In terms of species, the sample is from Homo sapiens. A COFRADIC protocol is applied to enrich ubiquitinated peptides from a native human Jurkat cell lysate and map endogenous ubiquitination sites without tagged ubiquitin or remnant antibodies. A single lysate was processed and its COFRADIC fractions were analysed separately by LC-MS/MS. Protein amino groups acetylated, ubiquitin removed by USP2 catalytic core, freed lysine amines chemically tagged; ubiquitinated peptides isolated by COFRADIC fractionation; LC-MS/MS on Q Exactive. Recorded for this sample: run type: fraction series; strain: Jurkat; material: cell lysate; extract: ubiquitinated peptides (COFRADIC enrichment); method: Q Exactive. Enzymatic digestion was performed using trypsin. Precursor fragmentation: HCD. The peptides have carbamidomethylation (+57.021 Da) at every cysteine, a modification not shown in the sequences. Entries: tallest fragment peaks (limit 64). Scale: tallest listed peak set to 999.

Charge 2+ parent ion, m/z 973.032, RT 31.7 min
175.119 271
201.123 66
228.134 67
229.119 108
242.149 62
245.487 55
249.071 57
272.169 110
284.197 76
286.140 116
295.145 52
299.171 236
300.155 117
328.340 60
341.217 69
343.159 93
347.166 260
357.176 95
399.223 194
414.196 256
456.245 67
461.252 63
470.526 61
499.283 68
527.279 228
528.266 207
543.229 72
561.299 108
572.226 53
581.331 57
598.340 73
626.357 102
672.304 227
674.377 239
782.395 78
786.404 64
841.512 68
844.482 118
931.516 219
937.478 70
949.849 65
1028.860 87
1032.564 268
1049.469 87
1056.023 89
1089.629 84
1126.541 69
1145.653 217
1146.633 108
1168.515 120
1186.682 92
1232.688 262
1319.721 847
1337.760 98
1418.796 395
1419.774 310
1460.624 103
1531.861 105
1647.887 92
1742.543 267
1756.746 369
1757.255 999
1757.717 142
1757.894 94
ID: [Acetyl]-AGKDLVSSLTSGLLTIGDR (prob. 0.98)
Mods: acetylation on the N-terminus
Bond coverage: 13 of 18
Taxon: Homo sapiens
Measured neutral mass: 1944.049 Da
Fragment annotation: 1319.721 -> y13, 1418.796 -> y14, 175.119 -> y1, 1032.564 -> y10, 1232.688 -> y12, 347.166 -> y3, 414.196 -> b4, 674.377 -> y6, 299.171 -> b3, 527.279 -> b5, 931.516 -> y9, 1145.653 -> y11, 844.482 -> y8, 286.140 -> internal IGD, 229.119 -> internal DL, 561.299 -> y5, 1531.861 -> y15, 626.357 -> b6, 782.395 -> b8-18, 284.197 -> internal GLL, 499.283 -> a5, 201.123 -> internal SL